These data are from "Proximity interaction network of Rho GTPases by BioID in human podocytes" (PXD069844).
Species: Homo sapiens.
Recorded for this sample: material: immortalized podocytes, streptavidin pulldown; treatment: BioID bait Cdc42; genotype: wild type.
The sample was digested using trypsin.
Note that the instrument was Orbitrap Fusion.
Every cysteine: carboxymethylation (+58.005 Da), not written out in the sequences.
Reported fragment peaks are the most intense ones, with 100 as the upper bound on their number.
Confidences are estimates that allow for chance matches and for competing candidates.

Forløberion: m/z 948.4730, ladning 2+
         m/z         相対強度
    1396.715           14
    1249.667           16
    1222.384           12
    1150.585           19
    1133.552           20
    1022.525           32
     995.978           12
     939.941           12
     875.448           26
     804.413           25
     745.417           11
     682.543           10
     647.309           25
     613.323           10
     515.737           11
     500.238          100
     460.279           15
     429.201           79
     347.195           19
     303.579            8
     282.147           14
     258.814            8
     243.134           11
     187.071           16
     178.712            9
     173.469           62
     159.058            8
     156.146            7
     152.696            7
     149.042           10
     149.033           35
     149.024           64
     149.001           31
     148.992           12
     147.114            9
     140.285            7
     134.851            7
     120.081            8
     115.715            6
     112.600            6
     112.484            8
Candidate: [Formyl]-ITGEAFVQFASQELAEK (confidence 0.90)
Modified residues: formylation on the N-terminus
Chemical formula: C85H130N20O29
Precursor mass error: +0.1 ppm
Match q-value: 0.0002
Precursor neutral mass: 1894.931 Da
Order taken from the database: I1-T2, G3-E4, S11-E13, A15-E16
Labelled peaks:
y1 147.114
y3 347.195
y4 460.279
y7 804.413
y8 875.448
y9 1022.525
y10 1150.585
y11 1249.667
y12 1396.715
b2 243.134
b4 429.201
b5 500.238
b6 647.309
y10-NH3 1133.552
b3-H2O 282.147
int. GE 187.071
immonium F 120.081